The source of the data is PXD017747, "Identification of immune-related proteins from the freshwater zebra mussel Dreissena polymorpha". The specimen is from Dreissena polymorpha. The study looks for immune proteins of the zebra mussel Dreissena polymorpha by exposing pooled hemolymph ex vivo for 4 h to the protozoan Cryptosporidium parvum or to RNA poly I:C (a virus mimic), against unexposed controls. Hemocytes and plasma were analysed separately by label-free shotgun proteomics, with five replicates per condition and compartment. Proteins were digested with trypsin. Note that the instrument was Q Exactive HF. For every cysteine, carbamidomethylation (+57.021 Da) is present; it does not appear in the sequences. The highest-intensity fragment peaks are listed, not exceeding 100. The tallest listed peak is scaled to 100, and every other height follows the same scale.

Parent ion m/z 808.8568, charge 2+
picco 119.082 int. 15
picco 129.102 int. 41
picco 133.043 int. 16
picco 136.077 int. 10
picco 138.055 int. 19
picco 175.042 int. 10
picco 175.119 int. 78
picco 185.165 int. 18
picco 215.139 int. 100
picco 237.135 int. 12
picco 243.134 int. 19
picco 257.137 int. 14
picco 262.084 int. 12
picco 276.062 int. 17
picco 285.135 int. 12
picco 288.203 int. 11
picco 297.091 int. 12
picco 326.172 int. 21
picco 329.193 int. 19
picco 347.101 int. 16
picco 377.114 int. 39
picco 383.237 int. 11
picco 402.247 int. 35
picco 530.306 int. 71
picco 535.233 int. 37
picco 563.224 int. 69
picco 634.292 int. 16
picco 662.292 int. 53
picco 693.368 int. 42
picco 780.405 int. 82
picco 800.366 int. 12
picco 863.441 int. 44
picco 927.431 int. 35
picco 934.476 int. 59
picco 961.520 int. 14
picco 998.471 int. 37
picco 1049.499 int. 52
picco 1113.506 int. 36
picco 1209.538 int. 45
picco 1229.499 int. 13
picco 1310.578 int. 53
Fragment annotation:
y1 +R 175.119
y2 +I 288.203
y3 +N 402.247
y4 +Q 530.306
y5 +Y 693.368
y6 +S 780.405
y7 +M[+15.9949] 927.431
y8 +A 998.471
y9 +D 1113.506
b2 +EI 243.134
y7-64 863.441
y8-64 934.476
y9-64 1049.499
y10-64 1209.538
y11-64 1310.578
b3-18 326.172
a2 215.139
internal-TC 262.084
internal-CDA 347.101
internal-TCD 377.114
immonium C(cam) 133.043
immonium Y 136.077
Plausible peptides:
  EITCDAM[+15.9949]SYQNIR (0.99)
Modifications: oxidation on M7
Molecular formula: C65H105N19O25S2
Calculated mass: 1615.6970 Da
Bonds covered: 10 of 12
Neutral mass: 1615.699 Da